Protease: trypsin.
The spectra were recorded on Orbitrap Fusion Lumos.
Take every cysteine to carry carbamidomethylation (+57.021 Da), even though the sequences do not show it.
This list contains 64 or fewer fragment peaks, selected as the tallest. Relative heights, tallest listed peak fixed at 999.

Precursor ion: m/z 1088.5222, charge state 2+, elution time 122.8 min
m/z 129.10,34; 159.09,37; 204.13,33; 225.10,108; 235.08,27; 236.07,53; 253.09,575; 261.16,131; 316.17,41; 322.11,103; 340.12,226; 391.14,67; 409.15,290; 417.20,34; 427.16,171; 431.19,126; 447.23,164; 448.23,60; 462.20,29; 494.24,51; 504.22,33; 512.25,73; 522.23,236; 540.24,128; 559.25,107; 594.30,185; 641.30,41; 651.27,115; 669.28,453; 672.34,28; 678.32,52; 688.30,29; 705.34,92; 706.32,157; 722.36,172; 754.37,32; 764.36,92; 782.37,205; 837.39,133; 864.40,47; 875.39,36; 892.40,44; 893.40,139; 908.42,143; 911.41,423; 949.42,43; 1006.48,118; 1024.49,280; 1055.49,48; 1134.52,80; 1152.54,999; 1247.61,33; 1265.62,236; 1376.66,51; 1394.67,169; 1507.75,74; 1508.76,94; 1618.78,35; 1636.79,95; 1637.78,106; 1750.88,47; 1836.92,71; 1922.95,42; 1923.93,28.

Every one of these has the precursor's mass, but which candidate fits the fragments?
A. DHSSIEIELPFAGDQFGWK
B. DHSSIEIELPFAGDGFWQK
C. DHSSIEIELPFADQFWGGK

Answer: C, DHSSIEIELPFADQFWGGK. b and y ions matched to peaks: 19 for A, 19 for B and 24 for C.

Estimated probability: 99%
What each peak is: y2 204.13, y3 261.16, y4 447.23, y5 594.30, y6 722.36, y7 837.39, y8 908.42, y9 1055.49, y10 1152.54, y11 1265.62, y12 1394.67, y13 1507.75, y13^2 754.37, y14 1636.79, y16 1836.92, y17 1923.93, b2 253.09, b3 340.12, b4 427.16, b5 540.24, b6 669.28, b7 782.37, b8 911.41, b9 1024.49, y1-18 129.10, y6-17 705.34, y10-18 1134.52, y11-18 1247.61, y12-18 1376.66, y14-18 1618.78, b2-18 235.08, b3-18 322.11, b4-18 409.15, b5-18 522.23, b6-18 651.27, b7-18 764.36, b8-18 893.40, b9-18 1006.48, a2 225.10, a5 512.25, internal PFA 316.17, internal SSIE 417.20, internal PFAD 431.19, internal PFADQ 559.25, imm(W) 159.09, y13 M+1 1508.76, y14 M+1 1637.78